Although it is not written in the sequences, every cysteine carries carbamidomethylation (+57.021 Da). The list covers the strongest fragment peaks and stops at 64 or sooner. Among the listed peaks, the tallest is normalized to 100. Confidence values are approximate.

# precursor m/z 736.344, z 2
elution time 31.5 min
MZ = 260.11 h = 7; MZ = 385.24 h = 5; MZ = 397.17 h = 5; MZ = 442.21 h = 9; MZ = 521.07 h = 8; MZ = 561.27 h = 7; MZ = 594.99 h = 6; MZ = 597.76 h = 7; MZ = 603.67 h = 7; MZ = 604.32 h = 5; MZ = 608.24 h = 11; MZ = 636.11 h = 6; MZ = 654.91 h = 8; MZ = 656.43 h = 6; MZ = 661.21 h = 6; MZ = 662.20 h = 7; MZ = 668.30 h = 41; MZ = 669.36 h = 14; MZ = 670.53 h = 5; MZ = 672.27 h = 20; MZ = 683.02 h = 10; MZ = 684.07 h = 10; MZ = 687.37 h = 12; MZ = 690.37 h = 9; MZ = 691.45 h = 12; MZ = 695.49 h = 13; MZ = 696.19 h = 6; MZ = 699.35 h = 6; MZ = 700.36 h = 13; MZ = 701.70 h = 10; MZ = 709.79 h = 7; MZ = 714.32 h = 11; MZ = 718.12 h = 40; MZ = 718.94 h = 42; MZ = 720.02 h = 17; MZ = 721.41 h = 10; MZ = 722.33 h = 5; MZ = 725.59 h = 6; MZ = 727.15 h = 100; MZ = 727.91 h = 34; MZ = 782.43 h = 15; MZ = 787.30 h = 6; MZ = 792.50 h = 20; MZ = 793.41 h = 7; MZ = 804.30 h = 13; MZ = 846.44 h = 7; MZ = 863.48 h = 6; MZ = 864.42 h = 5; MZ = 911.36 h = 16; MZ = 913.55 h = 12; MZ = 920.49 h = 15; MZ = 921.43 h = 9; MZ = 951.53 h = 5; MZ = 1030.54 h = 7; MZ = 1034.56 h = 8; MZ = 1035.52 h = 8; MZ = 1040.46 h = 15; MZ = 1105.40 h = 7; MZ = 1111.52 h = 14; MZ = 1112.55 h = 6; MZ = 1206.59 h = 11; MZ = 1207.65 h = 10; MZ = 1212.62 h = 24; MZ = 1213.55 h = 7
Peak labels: y3 +PIR (385.24); y4 +G (442.21); y6 +PE (668.30); y7 +N (782.43); y8 +E (911.36); y9 +E (1040.46); y10 +A (1111.52); y11 +T (1212.62); b2 +MQ (260.11); b5 +TAE (561.27); b6 +E (690.37); b7 +N (804.30); b9 +PE (1030.54); b6-H2O (672.27); b7-NH3 (787.30); p-H2O^2 (727.15); y6 M+1 (669.36); y10 M+1 (1112.55); y11 M+1 (1213.55)
Call: MQTAEENPEGPIR - 0.99
Modified residues: none; Molecular formula: C60H98N18O23S; Monoisotopic mass: 1470.6773 Da; Explained intensity: 41%; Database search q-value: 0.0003; Observed mass: 1470.673 Da; Order not fixed by the main ion series: M1-Q2, P8-E9, P11-R13

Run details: The proteins underwent trypsin digestion. Fragmentation used: CID. Expect fragment mass errors of up to 0.5 m/z.